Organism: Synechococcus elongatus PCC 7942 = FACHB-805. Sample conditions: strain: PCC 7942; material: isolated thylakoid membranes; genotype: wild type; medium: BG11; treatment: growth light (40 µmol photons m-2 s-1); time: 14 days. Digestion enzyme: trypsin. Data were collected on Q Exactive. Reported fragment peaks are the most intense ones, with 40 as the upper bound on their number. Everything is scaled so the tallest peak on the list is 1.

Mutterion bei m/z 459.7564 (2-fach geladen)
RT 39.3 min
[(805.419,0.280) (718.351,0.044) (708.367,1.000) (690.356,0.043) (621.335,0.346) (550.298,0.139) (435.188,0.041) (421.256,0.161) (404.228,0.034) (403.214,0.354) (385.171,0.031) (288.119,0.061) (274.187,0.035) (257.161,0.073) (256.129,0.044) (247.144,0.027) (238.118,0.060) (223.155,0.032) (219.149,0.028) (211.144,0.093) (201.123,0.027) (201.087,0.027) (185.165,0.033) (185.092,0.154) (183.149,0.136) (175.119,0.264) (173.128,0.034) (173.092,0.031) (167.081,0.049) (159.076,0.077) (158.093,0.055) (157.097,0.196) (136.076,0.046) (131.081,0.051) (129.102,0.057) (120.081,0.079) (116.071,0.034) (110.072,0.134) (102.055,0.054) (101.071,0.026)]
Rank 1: LPSAEFVR
Est. probability: 0.99
Elemental formula: C42H67N11O12
Precursor mass error: +1.3 ppm
Intensity explained: 90%
Cleavages seen: 7 of 7
Protein: Haloalkane dehalogenase (Synpcc7942_0901, Q31PT8)
Residues: 261-268
Order not fixed by the main ion series: none
Peak assignments:
[(805.419,0.280) [y7] (718.351,0.044) [?] (708.367,1.000) [y6] (690.356,0.043) [y6-H2O] (621.335,0.346) [y5] (550.298,0.139) [y4] (435.188,0.041) [internal SAEF] (421.256,0.161) [y3] (404.228,0.034) [y3-NH3] (403.214,0.354) [y7(2+)] (385.171,0.031) [internal PSAE] (288.119,0.061) [internal SAE] (274.187,0.035) [y2] (257.161,0.073) [y2-NH3] (256.129,0.044) [internal PSA] (247.144,0.027) [internal FV] (238.118,0.060) [internal PSA-H2O] (223.155,0.032) [?] (219.149,0.028) [internal FV-CO] (211.144,0.093) [b2] (201.123,0.027) [?] (201.087,0.027) [internal AE] (185.165,0.033) [?] (185.092,0.154) [internal PS] (183.149,0.136) [a2] (175.119,0.264) [y1] (173.128,0.034) [?] (173.092,0.031) [internal AE-CO] (167.081,0.049) [internal PS-H2O] (159.076,0.077) [internal SA] (158.093,0.055) [y1-NH3] (157.097,0.196) [internal PS-CO] (136.076,0.046) [?] (131.081,0.051) [internal SA-CO] (129.102,0.057) [?] (120.081,0.079) [imm(F)] (116.071,0.034) [?] (110.072,0.134) [?] (102.055,0.054) [imm(E)] (101.071,0.026) [?]]